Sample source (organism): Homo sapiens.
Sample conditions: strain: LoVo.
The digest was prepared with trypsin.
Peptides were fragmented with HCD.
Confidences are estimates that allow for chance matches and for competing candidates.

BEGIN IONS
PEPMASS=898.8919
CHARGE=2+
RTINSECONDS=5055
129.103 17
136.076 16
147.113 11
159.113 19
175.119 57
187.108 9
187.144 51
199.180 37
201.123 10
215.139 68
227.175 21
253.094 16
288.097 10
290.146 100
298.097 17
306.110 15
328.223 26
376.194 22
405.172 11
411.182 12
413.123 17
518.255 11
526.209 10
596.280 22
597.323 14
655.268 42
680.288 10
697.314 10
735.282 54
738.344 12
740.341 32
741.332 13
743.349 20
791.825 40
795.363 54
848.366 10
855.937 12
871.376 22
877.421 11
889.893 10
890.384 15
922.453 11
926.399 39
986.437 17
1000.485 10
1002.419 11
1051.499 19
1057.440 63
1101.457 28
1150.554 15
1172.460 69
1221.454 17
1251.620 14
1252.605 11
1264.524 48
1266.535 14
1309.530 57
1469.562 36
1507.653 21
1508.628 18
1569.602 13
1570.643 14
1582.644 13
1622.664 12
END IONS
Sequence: TLLC[Carbamidomethyl]HDMMGGYLDDR
Probability correct: 0.99
PTMs: carbamidomethylation on C4 | Chemical formula: C74H117N21O25S3 | Theoretical neutral mass: 1795.7692 Da | Share of listed intensity explained: 68% | Backbone bonds with an ion: 13 of 14 | Protein: Cytosolic endo-beta-N-acetylglucosaminidase (ENGASE, Q8NFI3) | Order not fixed by the main ion series: G10-Y11
Ions assigned: {"175.119": "y1", "290.146": "y2", "405.172": "y3", "518.255": "y4", "738.344": "y6", "795.363": "y7", "926.399": "y8", "1057.440": "y9", "1172.460": "y10", "1309.530": "y11", "655.268": "y11(2+)", "1469.562": "y12", "735.282": "y12(2+)", "1582.644": "y13", "791.825": "y13(2+)", "848.366": "y14(2+)", "215.139": "b2", "328.223": "b3", "740.341": "b6", "871.376": "b7", "1002.419": "b8", "1622.664": "b14", "187.144": "a2", "889.893": "p-H2O(2+)", "890.384": "p-NH3(2+)", "199.180": "int LL-CO", "227.175": "int LL", "253.094": "int HD", "298.097": "int C[Carbamidomethyl]H", "411.182": "int LC[Carbamidomethyl]H", "413.123": "int C[Carbamidomethyl]HD", "526.209": "int LC[Carbamidomethyl]HD", "136.076": "imm(Y)"}